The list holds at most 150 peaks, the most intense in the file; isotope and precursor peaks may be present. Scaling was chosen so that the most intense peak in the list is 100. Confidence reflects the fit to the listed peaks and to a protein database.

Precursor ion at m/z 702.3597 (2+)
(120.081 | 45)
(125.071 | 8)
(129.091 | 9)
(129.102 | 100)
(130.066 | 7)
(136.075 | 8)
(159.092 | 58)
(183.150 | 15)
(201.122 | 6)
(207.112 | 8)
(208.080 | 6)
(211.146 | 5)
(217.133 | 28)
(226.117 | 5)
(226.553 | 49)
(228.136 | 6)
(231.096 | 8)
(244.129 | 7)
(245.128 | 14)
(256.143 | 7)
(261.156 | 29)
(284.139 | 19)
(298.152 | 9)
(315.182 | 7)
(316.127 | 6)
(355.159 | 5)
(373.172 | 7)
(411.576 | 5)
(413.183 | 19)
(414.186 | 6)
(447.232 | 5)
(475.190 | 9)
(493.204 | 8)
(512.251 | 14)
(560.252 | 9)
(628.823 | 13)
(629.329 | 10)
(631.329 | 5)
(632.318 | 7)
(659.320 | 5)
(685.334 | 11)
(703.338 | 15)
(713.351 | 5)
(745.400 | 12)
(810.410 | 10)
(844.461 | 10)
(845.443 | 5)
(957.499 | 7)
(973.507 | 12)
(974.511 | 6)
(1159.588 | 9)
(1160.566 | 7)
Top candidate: FPWEVLNAWKN (confidence 99%)
Molecular formula: C69H94N16O16
Theoretical neutral mass: 1402.7034 Da
Error: +1.1 ppm
Explained intensity: 53%
Bonds covered: 8 of 10
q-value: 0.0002
From protein: CoA-binding protein (CBS1_09675, A0ABX5QU45)
Residues: 272-282
Species: Fervidobacterium changbaicum
Neutral mass: 1402.705 Da
Peak labels:
120.081  Imm-F
159.092  Imm-W
217.133  a2+
228.136  internal-LN
244.129  y2-NH3+
245.128  b2+
256.143  internal-PW-CO
261.156  y2+
284.139  internal-PW
315.182  internal-WK
316.127  internal-WE
413.183  internal-PWE
414.186  internal-PWE iso1
447.232  y3+
512.251  internal-PWEV
560.252  b4+
628.823  y10++
629.329  y10++ iso1
631.329  a5+
632.318  y5+
659.320  b5+
745.400  y6+
844.461  y7+
957.499  b8+
973.507  y8+
974.511  y8+ iso1
1159.588  y9+

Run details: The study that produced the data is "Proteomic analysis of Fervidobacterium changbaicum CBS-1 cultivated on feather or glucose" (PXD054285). Organism of origin: Fervidobacterium changbaicum. Conditions of this sample: strain: CBS-1; genome: CP026721. The proteins were cleaved with trypsin. Measurements were performed with Orbitrap Exploris 480 as the instrument.